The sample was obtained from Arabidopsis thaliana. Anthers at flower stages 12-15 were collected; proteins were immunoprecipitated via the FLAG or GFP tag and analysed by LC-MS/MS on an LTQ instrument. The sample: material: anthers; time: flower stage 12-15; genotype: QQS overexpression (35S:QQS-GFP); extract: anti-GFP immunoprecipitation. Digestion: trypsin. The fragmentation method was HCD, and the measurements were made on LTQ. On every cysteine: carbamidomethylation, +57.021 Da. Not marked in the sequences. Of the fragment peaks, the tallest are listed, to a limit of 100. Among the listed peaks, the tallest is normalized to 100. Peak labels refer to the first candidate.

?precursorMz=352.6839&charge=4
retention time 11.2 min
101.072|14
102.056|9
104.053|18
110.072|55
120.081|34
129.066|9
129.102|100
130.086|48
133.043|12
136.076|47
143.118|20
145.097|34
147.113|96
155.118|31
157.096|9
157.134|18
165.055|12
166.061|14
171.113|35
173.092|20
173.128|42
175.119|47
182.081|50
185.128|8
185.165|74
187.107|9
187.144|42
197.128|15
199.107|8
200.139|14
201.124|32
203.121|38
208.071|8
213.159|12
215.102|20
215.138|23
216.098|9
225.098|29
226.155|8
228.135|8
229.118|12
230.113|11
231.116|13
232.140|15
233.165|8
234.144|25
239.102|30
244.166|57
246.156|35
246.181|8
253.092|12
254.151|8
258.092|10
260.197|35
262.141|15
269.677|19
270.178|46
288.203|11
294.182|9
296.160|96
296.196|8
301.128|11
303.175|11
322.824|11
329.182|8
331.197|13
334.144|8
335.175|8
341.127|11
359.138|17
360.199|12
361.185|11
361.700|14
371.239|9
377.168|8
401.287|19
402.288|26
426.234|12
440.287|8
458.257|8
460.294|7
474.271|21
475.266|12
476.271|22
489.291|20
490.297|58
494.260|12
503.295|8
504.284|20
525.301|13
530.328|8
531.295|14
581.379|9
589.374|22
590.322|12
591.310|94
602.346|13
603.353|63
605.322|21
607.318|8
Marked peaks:
147.113  y1
234.144  y2
361.700  y6++
258.092  b2
359.138  b3
129.102  y1-H2O
130.086  y1-NH3
341.127  b3-H2O
133.043  a1
110.072  immonium H
Putative peptide: CPTIVDHHTISK, highly likely
PTMs: only the fixed ones | Elemental formula: C60H98N18O19S | Precursor error: +6.3 ppm | Cleavages seen: 5 of 11